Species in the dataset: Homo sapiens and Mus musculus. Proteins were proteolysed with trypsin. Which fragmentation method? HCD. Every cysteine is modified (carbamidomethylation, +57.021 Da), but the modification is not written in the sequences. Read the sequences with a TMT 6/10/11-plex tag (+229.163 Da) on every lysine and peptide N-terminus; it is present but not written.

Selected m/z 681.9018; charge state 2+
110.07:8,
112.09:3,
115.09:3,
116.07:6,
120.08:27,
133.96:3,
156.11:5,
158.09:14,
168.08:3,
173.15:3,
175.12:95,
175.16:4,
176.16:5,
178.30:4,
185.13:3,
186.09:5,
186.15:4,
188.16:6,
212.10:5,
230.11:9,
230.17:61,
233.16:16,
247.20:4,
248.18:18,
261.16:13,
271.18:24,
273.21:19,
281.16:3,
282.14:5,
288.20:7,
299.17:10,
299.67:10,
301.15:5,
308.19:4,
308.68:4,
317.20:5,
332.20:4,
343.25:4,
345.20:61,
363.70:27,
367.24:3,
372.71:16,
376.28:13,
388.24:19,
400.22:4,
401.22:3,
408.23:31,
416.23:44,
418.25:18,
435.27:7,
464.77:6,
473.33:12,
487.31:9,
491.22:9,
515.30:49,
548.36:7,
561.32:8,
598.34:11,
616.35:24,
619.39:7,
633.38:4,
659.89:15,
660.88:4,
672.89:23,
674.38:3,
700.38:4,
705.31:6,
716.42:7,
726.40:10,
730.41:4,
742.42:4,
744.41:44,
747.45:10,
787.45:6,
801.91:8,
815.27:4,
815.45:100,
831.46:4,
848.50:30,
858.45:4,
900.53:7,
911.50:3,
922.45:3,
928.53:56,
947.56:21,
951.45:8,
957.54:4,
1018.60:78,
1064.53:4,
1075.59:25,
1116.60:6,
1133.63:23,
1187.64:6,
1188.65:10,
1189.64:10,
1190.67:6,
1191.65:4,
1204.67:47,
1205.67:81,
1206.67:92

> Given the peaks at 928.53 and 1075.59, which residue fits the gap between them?
The distance between the peaks is 147.06, which fits the residue mass of phenylalanine (F), 147.07.

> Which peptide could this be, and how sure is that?
DAVTQALFLR [confident]

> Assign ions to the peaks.
  112.09 immonium R-NH3
  120.08 immonium F
  158.09 y1-NH3+
  175.12 y1+
  212.10 int. TQ-H2O
  230.11 int. TQ
  230.17 intact tag
  233.16 int. LF-CO
  261.16 int. LF
  271.18 y2-NH3+
  288.20 y2+
  301.15 int. TQA
  317.20 a1+
  332.20 int. ALF
  345.20 b1+
  388.24 a2+
  416.23 b2+
  418.25 y3-NH3+
  435.27 y3+
  487.31 a3+
  515.30 b3+
  548.36 y4+
  598.34 b4-H2O+
  616.35 b4+
  619.39 y5+
  672.89 p-H2O++
  716.42 a5+
  726.40 b5-H2O+
  744.41 b5+
  747.45 y6+
  787.45 a6+
  815.45 b6+
  848.50 y7+
  900.53 a7+
  911.50 b7-NH3+
  928.53 b7+
  947.56 y8+
  1018.60 y9+
  1075.59 b8+

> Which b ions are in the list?
b1, b2, b3, b4, b5, b6, b7 and b8.

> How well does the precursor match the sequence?
The expected m/z is 681.9008, making the error +1.5 ppm.